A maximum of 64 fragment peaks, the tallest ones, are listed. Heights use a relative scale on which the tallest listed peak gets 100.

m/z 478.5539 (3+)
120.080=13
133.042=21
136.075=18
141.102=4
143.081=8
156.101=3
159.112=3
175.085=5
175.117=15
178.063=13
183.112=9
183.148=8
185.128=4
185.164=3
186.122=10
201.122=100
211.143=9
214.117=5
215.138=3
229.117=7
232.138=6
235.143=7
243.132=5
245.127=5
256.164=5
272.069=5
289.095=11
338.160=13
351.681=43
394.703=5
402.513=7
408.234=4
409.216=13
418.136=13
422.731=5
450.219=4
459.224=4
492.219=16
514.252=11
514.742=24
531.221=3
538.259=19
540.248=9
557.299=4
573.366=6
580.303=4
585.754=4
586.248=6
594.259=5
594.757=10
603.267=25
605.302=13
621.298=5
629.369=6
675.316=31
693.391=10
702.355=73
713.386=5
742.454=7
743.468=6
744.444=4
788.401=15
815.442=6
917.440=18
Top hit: DLC[+57.0215]QQ[+0.9840]IHEAYR
Reliability: near certain, 98%
Elemental formula: C60H92N18O21S
Intensity explained: 53%
Backbone bonds with an ion: 7 of 10
Residues the ladder does not order: D1-L2, C3-Q4, A9-Y10
Peak labels:
133.042	imm(C(cam))
136.075	imm(Y)
175.117	y1
201.122	a2
215.138	internal Q[+0.9840]I-CO
229.117	b2
243.132	internal Q[+0.9840]I
289.095	internal C[+57.0215]Q
338.160	y5^2+
394.703	y6^2+
402.513	y9^3+
409.216	y3
418.136	internal C[+57.0215]QQ[+0.9840]
450.219	y7-H2O^2+
459.224	y7^2+
514.252	y8-H2O^2+
514.742	y8-NH3^2+
531.221	internal LC[+57.0215]QQ[+0.9840]
538.259	y4
594.259	y9-H2O^2+
594.757	y9-NH3^2+
603.267	y9^2+
675.316	y5
788.401	y6
917.440	y7

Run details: Protease used: trypsin. MS instrument: Orbitrap Exploris 480 | fragmentation: HCD.